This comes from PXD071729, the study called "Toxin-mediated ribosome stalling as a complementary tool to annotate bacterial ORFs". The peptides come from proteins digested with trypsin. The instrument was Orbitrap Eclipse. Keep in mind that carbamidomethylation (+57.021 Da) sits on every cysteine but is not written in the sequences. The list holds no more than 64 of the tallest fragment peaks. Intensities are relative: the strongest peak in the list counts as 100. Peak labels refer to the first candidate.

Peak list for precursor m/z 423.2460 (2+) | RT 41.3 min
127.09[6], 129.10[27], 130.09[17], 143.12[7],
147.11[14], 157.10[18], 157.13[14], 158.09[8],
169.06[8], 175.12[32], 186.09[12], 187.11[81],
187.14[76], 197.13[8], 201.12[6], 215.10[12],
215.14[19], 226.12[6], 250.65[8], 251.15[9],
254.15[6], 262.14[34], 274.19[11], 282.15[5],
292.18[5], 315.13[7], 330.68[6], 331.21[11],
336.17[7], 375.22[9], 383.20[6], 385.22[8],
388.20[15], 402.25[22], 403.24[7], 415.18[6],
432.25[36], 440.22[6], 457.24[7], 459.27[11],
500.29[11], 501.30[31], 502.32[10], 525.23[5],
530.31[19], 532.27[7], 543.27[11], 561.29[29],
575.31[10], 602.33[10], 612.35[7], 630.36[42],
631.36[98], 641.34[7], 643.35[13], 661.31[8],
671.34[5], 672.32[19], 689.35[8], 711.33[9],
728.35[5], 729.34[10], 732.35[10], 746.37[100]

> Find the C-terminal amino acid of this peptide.
R, arginine.

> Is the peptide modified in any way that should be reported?
No.

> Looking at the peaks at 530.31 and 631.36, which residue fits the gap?
The difference is 101.05, which corresponds to threonine (T), residue mass 101.05.

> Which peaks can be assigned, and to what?
175.12 y1 +R
459.27 y4 +NGL
530.31 y5 +A
631.36 y6 +T
215.14 b2 +TL
158.09 y1-NH3
197.13 b2-H2O
187.14 a2

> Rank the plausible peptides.
TLTANGLR
Certainty: fairly confident